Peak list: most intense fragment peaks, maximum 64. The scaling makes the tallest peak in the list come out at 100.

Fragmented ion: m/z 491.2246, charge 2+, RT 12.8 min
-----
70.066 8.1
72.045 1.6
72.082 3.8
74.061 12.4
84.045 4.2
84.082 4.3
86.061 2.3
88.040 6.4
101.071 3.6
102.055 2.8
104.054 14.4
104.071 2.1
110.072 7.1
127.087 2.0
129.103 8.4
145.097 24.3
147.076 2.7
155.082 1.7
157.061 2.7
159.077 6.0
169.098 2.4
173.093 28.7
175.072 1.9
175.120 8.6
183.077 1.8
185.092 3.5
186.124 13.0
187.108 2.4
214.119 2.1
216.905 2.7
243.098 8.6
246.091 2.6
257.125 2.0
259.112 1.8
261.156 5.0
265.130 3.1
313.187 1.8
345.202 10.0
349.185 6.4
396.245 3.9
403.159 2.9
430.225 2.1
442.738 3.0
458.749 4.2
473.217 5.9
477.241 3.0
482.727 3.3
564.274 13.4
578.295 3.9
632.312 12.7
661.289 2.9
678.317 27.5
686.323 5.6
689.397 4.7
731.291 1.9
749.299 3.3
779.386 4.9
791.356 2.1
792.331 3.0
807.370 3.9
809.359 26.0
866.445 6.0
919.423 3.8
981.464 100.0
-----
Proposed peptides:
1. TAMNSQSSR, 99%
Modifications: none
Chemical formula: C36H64N14O16S
Precursor mass error: +0.1 ppm
Matched intensity: 38%
Cleavages seen: 6 of 8
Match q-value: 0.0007
Residues the ladder does not order: T1-A2
Peaks accounted for: 173.09 -> b(2), 678.32 -> y(6), 809.36 -> y(7), 145.10 -> a(2), 104.05 -> immonium M, 564.27 -> y(5), 74.06 -> a(1), 175.12 -> y(1), 349.19 -> y(3), 84.05 -> immonium Q-NH3, 101.07 -> immonium Q, 477.24 -> y(4), 792.33 -> y(7)-NH3, 661.29 -> y(6)-NH3, 791.36 -> y(7)-H2O, 155.08 -> b(2)-H2O

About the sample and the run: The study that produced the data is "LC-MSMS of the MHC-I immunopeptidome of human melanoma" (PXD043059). The sample was sourced from Homo sapiens. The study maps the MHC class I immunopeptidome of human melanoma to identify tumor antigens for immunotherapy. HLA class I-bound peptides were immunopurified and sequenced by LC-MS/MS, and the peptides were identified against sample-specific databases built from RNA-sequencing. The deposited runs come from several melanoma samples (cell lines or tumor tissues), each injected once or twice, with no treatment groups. Sample conditions: extract: MHC class I immunoprecipitated peptides. Prep note: protease digestion skipped. The peptides were measured on orbitrap.